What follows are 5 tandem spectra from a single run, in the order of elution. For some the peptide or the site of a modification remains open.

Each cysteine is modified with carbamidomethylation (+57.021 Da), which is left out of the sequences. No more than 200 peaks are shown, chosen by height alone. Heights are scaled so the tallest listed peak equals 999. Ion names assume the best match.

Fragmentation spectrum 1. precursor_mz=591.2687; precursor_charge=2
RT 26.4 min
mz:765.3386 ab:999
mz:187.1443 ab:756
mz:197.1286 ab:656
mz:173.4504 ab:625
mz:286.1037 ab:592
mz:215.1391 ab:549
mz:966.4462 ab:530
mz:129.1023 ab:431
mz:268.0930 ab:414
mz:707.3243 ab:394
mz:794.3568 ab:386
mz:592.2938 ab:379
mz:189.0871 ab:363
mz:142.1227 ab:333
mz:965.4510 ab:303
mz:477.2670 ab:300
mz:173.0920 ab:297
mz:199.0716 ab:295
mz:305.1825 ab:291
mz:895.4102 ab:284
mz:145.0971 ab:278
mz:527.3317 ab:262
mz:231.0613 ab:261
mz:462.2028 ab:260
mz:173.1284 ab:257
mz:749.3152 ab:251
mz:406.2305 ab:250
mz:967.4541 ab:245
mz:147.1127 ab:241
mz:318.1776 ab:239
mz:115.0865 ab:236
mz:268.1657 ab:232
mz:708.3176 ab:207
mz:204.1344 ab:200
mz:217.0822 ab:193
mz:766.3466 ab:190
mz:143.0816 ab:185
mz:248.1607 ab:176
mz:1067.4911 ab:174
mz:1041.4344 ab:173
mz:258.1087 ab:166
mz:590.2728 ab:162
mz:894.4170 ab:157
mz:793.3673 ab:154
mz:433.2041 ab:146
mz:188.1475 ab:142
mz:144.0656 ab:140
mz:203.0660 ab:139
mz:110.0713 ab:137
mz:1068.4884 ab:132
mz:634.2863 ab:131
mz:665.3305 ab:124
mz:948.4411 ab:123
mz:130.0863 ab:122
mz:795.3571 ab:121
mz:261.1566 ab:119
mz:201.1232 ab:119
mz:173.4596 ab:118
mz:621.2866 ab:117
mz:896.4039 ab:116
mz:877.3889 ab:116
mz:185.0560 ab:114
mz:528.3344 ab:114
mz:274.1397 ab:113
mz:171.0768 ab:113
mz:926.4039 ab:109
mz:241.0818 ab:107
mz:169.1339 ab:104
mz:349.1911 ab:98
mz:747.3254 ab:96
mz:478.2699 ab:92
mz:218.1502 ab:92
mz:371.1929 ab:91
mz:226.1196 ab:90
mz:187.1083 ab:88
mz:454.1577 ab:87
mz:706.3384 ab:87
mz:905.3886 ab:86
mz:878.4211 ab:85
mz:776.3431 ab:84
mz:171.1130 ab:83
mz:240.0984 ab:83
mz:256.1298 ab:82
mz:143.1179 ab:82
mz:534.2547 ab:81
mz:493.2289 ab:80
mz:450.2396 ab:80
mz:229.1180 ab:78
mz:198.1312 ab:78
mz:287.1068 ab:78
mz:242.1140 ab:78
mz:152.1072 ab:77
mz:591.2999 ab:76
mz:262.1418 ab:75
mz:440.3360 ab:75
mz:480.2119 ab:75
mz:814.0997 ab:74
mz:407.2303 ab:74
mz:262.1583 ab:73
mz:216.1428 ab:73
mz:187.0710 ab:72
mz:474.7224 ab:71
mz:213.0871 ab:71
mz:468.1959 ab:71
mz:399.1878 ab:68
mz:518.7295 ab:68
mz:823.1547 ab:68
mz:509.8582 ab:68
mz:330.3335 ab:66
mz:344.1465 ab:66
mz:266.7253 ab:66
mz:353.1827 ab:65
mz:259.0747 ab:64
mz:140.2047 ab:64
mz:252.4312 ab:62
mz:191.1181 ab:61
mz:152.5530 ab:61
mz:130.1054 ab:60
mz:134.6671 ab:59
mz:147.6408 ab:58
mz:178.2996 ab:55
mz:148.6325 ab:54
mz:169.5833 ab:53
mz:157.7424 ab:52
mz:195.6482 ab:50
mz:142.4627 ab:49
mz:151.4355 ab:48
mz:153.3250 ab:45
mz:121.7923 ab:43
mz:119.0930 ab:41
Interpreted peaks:
| m/z | ion |
|---|---|
| 147.1127 | y1 +K |
| 248.1607 | y2 +T |
| 305.1825 | y3 +G |
| 406.2305 | y4 +T |
| 203.0660 | b2 +DS |
| 129.1023 | y1-H2O |
| 130.0863 | y1-NH3 |
| 185.0560 | b2-H2O |
| 130.1054 | y1-H2O isotope |
| 407.2303 | y4 isotope |
Peptide matches:
1. DSDVTNSGTGTK	likely
Looks chimeric with: ITATSNDATTGK (2+, m/z 590.30): y2 204.1344, b2 215.1391, y5 477.2670, y6 592.2938, y7 706.3384, y8 793.3673, y9 894.4170, y10 965.4510

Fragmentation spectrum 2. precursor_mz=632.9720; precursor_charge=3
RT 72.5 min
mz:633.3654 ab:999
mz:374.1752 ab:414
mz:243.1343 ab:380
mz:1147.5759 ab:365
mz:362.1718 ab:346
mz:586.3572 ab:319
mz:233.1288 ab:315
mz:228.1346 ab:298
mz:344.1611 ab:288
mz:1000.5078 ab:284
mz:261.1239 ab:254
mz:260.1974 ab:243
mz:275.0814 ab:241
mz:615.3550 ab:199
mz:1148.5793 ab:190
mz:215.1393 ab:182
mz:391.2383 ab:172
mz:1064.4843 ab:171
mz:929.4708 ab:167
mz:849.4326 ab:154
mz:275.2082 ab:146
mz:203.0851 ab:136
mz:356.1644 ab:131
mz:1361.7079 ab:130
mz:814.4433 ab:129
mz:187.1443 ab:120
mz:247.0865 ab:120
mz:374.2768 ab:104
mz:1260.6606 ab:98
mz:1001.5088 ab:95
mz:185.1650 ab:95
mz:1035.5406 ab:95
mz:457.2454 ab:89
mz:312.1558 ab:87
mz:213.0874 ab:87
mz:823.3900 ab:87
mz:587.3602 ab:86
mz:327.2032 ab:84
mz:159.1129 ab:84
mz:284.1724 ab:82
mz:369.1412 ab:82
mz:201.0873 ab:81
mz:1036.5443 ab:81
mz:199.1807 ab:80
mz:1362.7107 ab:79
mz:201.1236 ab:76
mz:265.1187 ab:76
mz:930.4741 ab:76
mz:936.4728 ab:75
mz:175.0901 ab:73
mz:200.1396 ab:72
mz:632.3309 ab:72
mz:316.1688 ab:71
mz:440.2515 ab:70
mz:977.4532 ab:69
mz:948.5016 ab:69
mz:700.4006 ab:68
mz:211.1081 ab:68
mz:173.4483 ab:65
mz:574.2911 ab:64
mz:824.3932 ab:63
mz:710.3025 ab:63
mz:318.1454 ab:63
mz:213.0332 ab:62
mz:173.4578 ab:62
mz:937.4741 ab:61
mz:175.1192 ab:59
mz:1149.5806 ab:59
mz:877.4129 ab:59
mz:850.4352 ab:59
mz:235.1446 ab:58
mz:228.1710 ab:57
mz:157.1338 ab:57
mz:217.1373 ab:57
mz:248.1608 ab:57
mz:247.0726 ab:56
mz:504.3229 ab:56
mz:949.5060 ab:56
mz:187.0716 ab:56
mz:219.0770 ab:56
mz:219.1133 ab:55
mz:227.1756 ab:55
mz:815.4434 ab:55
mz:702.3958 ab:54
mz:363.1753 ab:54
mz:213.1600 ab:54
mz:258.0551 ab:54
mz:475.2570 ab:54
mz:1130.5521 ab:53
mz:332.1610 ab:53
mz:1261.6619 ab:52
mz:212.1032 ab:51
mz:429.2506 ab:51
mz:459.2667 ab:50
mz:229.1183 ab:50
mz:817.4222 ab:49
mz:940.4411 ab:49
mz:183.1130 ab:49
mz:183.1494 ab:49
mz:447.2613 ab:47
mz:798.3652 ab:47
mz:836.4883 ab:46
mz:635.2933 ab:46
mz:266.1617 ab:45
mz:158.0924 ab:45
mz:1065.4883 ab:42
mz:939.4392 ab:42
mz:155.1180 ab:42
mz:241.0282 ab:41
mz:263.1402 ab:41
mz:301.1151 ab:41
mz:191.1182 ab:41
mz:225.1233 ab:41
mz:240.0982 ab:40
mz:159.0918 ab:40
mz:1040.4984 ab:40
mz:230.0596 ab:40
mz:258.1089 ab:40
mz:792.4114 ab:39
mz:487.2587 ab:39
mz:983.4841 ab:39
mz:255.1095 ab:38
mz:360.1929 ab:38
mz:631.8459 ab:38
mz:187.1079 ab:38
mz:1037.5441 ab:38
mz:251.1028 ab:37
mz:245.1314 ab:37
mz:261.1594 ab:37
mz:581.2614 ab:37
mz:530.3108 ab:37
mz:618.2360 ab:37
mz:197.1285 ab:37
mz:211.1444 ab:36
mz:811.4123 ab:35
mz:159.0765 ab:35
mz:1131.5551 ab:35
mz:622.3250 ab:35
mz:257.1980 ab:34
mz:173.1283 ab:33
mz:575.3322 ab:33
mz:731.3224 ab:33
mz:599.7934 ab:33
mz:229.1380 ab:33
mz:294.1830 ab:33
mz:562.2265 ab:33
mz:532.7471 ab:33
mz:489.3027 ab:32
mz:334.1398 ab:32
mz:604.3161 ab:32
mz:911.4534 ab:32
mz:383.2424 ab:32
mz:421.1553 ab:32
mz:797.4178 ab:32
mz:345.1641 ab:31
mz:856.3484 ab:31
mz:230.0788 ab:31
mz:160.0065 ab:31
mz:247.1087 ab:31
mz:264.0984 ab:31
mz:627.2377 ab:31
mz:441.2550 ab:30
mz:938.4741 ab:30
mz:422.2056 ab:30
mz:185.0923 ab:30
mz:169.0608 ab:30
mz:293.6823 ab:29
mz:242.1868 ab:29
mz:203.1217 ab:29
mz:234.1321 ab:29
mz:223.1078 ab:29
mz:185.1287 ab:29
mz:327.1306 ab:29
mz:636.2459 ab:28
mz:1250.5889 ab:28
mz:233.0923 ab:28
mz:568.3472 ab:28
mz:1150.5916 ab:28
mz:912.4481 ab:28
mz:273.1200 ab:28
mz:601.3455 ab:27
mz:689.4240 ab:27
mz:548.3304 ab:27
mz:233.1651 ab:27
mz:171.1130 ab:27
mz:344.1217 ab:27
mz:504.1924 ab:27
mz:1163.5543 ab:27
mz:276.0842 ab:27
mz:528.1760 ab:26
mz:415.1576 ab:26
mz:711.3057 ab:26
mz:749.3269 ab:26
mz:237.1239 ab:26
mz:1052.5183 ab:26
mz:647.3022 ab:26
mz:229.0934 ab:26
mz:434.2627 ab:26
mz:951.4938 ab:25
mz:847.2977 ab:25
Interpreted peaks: nothing assigned
Peptide matches: unassigned
A peptide near this m/z would explain some peaks: NCPYTIFADNNPDVKK (3+, m/z 632.64): b2 275.0814, y2 275.2082, y3 374.2768, y4 489.3027, y5 586.3572, b5 636.2459, y6 700.4006, b6 749.3269, y7 814.4433, y8 929.4708, y9 1000.5078, y10 1147.5759, y11 1260.6606, y12 1361.7079

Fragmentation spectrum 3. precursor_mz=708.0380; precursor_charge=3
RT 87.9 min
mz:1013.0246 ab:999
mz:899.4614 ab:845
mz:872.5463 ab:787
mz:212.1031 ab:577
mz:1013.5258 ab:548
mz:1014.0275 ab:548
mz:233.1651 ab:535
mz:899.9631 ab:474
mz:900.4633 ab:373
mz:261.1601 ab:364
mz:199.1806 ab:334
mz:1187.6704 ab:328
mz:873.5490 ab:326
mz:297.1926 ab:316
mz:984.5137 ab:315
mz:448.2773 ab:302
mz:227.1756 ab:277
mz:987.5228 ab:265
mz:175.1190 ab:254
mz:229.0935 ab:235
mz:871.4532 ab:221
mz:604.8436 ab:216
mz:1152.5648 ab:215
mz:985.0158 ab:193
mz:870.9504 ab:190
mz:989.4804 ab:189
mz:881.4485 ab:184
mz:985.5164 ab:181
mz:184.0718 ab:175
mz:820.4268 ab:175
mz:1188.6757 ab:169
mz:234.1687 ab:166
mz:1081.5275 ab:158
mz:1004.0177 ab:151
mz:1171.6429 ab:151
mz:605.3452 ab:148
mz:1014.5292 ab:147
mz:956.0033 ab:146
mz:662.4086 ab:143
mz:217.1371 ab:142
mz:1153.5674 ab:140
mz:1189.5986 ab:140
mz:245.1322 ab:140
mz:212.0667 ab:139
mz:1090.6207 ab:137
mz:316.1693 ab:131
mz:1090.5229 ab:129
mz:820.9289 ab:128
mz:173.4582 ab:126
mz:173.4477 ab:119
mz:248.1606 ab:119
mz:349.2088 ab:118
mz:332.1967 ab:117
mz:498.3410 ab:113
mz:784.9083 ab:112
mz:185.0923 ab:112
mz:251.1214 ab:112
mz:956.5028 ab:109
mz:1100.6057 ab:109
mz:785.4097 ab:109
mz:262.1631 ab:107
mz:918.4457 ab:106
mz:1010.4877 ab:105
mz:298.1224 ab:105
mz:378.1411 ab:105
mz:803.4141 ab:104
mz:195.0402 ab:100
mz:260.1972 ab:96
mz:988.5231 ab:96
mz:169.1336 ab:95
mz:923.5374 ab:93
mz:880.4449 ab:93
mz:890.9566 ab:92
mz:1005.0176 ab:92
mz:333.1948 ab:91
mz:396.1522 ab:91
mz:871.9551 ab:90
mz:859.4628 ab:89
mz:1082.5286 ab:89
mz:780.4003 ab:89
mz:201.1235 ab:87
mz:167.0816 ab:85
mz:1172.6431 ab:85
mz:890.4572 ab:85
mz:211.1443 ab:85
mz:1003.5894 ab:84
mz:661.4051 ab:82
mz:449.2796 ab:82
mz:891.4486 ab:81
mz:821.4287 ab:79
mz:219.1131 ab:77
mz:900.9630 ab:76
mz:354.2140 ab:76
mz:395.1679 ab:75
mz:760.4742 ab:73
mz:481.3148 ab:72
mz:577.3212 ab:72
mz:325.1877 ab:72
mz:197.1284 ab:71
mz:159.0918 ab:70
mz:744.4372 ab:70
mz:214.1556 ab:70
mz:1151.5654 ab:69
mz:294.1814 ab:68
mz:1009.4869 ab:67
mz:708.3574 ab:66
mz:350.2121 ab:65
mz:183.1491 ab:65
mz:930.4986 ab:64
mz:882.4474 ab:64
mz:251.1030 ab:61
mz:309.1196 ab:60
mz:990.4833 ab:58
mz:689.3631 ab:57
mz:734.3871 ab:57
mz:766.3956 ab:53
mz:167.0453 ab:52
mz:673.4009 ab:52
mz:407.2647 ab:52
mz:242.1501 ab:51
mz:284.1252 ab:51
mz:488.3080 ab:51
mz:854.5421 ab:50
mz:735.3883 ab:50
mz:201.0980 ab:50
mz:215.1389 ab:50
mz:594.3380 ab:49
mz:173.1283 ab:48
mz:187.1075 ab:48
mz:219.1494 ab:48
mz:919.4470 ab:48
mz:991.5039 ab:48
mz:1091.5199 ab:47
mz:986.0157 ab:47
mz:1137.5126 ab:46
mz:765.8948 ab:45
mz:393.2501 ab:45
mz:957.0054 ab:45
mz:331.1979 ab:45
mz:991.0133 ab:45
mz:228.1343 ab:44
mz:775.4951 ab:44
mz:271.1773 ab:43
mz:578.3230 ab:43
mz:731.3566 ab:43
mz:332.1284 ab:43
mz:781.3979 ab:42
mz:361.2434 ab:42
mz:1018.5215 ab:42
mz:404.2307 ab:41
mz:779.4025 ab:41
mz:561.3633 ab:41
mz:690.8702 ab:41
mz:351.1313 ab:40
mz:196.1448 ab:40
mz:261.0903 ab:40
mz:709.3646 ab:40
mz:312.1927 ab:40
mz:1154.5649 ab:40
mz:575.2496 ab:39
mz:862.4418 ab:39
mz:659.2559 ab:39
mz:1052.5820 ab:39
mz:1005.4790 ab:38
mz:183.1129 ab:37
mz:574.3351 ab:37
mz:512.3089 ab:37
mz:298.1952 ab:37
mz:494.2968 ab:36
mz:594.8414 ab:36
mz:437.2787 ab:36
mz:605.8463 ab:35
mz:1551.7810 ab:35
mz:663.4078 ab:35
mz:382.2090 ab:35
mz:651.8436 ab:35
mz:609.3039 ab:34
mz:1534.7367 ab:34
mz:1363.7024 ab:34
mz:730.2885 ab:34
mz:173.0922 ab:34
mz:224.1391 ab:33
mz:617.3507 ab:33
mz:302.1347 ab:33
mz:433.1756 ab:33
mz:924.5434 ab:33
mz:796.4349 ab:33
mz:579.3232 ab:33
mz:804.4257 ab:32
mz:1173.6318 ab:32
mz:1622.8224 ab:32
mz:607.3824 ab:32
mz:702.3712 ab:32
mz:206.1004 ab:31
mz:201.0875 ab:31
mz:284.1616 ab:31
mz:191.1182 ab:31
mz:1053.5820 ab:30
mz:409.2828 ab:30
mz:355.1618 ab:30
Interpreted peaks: nothing assigned
Peptide matches: no reliable match
A peptide near this m/z would explain some peaks: IMALGADAVQLGTR (2+, m/z 708.39): y1 175.1190, b2 245.1322, b3 316.1693, y5 574.3351, y6 673.4009, y7 744.4372, y8 859.4628, y9 930.4986, y10 987.5228, y11 1100.6057, y12 1171.6429

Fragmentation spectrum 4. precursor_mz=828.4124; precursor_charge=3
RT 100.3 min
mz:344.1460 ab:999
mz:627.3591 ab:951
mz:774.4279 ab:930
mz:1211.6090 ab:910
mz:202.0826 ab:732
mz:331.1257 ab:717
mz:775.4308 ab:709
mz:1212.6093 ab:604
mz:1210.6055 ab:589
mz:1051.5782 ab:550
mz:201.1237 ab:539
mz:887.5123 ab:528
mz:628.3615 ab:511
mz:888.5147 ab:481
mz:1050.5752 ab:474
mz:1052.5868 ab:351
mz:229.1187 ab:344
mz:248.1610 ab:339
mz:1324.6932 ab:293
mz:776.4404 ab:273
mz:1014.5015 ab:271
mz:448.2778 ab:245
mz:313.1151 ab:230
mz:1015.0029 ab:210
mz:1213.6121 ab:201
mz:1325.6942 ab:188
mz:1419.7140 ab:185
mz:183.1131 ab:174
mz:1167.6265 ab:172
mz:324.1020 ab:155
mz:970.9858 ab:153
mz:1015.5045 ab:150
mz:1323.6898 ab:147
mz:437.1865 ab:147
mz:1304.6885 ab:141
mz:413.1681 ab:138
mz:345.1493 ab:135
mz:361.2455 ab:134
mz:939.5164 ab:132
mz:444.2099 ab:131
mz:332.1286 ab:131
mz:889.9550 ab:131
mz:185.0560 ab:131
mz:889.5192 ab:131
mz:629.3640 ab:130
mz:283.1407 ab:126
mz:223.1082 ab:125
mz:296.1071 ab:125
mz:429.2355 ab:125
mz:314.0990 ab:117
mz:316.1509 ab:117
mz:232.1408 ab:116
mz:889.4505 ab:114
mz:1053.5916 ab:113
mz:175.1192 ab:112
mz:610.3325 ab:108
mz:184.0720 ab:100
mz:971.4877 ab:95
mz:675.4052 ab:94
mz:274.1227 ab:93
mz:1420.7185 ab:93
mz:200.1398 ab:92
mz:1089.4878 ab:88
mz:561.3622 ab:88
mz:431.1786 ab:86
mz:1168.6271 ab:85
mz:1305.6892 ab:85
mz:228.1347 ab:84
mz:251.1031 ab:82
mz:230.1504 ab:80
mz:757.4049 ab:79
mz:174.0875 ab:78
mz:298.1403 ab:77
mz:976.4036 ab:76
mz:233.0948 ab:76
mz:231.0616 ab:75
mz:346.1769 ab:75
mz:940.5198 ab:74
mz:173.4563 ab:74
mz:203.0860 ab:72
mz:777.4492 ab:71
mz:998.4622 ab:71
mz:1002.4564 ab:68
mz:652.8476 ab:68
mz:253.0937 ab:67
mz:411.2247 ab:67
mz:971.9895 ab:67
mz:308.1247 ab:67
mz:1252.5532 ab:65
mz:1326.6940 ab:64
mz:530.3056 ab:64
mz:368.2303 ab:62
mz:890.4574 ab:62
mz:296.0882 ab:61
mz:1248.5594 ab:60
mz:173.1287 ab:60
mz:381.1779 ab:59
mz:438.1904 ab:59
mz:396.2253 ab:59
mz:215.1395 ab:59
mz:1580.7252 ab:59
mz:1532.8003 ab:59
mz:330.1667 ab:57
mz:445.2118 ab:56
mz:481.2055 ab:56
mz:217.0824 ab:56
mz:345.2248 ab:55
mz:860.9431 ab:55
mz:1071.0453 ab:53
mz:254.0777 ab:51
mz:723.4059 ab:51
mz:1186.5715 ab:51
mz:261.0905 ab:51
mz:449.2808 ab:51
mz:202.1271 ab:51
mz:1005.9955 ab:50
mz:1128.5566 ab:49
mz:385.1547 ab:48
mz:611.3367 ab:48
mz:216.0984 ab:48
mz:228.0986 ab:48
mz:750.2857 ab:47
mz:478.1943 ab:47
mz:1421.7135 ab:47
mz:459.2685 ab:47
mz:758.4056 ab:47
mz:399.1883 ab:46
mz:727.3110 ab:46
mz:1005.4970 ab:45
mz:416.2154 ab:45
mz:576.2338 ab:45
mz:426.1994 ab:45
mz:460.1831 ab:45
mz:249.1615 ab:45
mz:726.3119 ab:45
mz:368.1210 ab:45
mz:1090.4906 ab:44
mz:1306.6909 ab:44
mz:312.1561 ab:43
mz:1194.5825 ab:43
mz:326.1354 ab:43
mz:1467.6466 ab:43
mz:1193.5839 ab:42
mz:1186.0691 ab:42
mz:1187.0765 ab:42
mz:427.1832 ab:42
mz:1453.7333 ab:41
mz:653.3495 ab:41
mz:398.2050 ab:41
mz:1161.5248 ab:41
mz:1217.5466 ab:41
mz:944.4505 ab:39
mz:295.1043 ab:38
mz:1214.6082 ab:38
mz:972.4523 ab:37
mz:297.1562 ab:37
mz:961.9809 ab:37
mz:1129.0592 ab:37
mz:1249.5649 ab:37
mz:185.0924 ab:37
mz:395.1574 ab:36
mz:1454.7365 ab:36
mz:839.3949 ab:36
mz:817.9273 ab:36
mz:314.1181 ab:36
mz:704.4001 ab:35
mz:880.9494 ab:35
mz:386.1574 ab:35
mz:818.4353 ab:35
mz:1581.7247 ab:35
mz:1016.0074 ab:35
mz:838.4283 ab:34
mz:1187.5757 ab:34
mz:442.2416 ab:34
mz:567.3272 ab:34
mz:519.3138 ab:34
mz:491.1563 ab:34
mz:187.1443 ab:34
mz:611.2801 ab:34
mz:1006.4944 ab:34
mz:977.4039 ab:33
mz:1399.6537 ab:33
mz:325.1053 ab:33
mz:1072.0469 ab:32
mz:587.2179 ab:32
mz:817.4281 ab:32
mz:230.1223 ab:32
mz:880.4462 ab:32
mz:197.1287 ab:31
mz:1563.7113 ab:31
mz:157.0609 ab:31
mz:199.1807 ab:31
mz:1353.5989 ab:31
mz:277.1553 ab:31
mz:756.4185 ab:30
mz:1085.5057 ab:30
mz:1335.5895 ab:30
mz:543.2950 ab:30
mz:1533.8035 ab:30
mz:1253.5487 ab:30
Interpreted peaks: nothing assigned
Peptide matches: unassigned
A peptide near this m/z would explain some peaks: NSEICYIFPANIGR (2+, m/z 827.41): y1 175.1192, b2 202.0826, y2 232.1408, b3 331.1257, y3 345.2248, b4 444.2099, y4 459.2685, y5 530.3056, y6 627.3591, y7 774.4279, y8 887.5123, y9 1050.5752, y10 1210.6055, y11 1323.6898

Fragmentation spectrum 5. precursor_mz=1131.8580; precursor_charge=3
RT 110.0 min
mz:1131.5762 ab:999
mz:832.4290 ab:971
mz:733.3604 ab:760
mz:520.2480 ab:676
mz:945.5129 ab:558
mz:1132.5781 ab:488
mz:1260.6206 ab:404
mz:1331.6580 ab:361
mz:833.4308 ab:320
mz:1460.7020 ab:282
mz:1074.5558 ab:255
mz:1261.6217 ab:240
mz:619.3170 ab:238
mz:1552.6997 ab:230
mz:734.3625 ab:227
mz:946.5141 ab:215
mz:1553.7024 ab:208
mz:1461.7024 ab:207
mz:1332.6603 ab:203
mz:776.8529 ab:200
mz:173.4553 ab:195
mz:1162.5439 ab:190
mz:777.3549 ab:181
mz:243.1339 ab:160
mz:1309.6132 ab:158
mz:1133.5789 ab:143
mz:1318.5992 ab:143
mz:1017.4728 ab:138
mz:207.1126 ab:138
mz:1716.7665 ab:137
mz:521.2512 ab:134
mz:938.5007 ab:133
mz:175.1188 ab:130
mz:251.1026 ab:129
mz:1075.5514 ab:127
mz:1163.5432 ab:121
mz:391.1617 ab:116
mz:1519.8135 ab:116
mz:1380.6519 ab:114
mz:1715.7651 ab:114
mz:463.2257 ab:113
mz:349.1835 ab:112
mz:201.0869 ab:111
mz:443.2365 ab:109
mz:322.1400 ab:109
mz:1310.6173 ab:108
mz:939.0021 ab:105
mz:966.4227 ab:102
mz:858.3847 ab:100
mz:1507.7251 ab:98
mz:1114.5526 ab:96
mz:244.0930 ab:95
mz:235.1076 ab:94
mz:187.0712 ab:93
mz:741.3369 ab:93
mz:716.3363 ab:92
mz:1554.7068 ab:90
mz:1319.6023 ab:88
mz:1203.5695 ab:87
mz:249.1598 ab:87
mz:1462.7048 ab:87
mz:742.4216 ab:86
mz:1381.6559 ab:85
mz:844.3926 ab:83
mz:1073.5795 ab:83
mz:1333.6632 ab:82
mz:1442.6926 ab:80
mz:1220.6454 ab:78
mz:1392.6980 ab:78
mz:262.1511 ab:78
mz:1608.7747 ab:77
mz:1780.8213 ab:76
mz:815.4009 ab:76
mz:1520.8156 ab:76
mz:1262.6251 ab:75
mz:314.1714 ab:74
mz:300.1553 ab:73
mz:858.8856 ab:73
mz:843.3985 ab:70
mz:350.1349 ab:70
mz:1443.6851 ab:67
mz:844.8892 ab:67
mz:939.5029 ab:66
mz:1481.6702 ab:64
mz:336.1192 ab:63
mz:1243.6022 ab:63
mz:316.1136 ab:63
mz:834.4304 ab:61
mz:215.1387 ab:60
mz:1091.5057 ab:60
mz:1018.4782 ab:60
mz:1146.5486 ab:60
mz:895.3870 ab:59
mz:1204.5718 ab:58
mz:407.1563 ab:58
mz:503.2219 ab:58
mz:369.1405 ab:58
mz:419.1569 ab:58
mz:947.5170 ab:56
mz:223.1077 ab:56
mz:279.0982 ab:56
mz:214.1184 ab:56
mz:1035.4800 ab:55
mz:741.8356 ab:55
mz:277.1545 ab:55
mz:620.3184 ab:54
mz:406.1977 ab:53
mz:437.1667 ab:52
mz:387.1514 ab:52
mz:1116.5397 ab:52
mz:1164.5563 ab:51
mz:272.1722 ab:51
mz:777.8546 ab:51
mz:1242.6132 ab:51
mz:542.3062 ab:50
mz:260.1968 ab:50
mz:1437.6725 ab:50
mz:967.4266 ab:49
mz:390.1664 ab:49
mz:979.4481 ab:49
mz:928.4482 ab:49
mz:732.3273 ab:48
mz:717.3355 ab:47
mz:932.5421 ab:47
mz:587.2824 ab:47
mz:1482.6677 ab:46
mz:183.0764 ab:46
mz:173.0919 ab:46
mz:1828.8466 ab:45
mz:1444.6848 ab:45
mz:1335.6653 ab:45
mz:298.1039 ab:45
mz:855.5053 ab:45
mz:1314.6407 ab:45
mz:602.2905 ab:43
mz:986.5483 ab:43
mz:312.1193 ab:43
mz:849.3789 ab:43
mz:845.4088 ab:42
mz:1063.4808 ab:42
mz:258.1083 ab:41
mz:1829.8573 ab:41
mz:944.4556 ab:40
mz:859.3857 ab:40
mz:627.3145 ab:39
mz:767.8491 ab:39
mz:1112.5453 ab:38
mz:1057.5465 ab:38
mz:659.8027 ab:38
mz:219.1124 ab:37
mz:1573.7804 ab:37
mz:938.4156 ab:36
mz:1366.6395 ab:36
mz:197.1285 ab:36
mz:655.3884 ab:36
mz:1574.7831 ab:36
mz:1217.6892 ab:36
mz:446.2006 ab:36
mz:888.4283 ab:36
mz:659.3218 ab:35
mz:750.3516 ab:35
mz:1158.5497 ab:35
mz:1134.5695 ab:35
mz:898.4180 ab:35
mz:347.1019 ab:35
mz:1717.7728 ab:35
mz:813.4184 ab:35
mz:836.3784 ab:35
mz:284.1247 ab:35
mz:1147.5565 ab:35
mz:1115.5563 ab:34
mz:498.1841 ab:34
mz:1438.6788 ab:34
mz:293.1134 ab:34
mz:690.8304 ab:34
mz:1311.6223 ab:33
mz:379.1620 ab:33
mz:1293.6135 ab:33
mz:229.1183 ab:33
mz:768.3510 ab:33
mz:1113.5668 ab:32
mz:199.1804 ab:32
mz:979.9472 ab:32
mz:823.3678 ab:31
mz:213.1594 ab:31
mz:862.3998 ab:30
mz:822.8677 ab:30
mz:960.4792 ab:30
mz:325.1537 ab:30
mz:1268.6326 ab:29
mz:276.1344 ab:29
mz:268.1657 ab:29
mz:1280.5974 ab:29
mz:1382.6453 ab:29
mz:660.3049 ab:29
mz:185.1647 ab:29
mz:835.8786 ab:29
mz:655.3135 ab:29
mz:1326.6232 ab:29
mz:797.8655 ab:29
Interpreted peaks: nothing assigned
Peptide matches: no confident match

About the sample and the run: The analysed material came from Fusobacterium nucleatum subsp. nucleatum ATCC 23726. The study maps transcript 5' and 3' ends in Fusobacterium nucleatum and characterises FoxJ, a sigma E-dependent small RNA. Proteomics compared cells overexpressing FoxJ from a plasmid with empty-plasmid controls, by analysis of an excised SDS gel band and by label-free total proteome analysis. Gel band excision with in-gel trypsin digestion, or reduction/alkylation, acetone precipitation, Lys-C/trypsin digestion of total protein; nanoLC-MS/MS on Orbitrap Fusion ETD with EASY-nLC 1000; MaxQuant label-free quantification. Sample conditions: strain: ATCC 23726; material: cells; genome: NZ_CP028109.1. Protein digestion was performed with trypsin. Note that the data were acquired on Orbitrap Fusion with HCD fragmentation.